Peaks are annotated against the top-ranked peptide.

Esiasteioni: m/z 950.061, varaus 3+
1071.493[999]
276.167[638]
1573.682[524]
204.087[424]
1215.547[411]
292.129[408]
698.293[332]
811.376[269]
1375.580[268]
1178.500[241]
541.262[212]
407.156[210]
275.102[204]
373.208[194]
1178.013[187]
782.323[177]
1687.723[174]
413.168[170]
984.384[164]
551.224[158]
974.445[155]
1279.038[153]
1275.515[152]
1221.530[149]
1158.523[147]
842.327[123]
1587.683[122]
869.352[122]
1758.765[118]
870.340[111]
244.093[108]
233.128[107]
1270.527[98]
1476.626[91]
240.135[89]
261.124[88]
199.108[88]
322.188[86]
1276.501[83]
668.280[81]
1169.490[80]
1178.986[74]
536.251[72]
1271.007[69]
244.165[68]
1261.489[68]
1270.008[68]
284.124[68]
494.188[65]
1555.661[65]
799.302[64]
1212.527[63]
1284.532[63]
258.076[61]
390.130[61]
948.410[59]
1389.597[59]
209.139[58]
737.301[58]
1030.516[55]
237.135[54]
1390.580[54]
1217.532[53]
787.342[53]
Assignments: 199.108: int PT, 233.128: int PY-28, 244.093: int QD, 261.124: int PY, 275.102: b2-17, 276.167: y2, 292.129: b2, 390.130: b3-17, 407.156: b3, 494.188: b4, 536.251: y8^2, 551.224: y4, 668.280: int PTC(pam)SHA, 698.293: y5, 737.301: b13^2, 787.342: y13^2, 811.376: y6, 948.410: y16^2, 974.445: y7, 1071.493: y8, 1158.523: y9, 1169.490: y20-17^2, 1178.013: y20^2, 1215.547: y10, 1221.530: y21^2, 1270.527: y22-17^2, 1275.515: b11, 1279.038: y22^2, 1375.580: y11, 1476.626: y12, 1555.661: y13-18, 1573.682: y13, 1687.723: y14, 1758.765: y15
Sequence: YQDSPTC(pam)SHANPTC(cam)GSPYLFC(cam)DTR - 70%

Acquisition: The analysed material came from Trichuris suis. Protease for the digest: trypsin. The spectra were recorded on Q Exactive.